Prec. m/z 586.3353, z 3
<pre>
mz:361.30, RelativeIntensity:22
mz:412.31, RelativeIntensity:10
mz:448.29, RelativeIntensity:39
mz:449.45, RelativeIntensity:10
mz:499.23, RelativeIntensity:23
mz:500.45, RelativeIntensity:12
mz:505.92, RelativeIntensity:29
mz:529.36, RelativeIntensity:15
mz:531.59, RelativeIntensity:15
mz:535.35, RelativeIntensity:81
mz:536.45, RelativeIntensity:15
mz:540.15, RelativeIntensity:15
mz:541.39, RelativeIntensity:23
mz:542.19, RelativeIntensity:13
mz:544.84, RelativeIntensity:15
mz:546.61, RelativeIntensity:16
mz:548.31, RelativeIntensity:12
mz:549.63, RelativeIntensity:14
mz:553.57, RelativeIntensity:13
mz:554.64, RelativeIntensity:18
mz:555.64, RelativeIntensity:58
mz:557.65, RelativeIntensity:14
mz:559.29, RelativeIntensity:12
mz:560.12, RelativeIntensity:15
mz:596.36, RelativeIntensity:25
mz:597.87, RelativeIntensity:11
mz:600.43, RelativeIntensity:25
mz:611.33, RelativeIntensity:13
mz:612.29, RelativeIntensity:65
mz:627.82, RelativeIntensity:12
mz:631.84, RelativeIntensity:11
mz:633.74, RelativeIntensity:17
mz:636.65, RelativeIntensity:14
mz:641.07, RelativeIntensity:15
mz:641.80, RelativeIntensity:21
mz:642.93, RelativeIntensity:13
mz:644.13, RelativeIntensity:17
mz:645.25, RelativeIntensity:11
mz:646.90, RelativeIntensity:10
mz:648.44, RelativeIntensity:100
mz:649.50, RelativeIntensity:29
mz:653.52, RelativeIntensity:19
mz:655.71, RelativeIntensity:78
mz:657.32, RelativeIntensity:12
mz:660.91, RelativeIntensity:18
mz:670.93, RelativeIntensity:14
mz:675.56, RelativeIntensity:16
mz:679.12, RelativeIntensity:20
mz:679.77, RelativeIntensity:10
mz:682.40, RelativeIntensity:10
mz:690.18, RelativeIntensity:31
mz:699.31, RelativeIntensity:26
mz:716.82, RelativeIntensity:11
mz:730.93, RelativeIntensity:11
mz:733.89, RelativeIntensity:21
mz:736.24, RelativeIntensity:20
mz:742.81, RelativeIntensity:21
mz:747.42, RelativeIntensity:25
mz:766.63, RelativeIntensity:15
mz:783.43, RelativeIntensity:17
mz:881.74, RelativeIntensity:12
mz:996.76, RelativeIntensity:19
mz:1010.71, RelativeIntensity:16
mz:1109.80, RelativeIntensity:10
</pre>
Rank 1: VNRLAVIDEVLSSSVR
Estimated probability: 99%
Also possible: none in contention
Chemical formula: C75H133N23O25
Intensity explained: 46%
Bond coverage: 7 of 15
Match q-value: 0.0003
Species: Haloferax volcanii
Precursor neutral mass: 1755.984 Da
Order not shown by the fragments: V1-V6, D8-E9, S14-R16
Ions assigned: 361.30 y3+; 448.29 y4+; 535.35 y5+; 648.44 y6+; 747.42 y7+; 653.52 b6+; 766.63 b7+; 1010.71 b9+; 505.92 b9++; 555.64 b10++; 612.29 b11++; 655.71 b12++; 690.18 b13-H2O++; 449.45 y4+ M+1; 536.45 y5+ M+1; 649.50 y6+ M+1

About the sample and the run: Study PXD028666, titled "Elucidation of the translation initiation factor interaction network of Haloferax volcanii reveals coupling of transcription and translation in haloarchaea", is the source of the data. Sample species: Haloferax volcanii. Sample details: material: cytoplasmic extract, nickel affinity eluate; extract: His6-tag co-affinity isolation, tryptic digest. The digesting enzyme was trypsin. The instrument was LTQ Orbitrap Velos, and the fragmentation method was CID. MS2 resolution: low (0.5 m/z tolerance).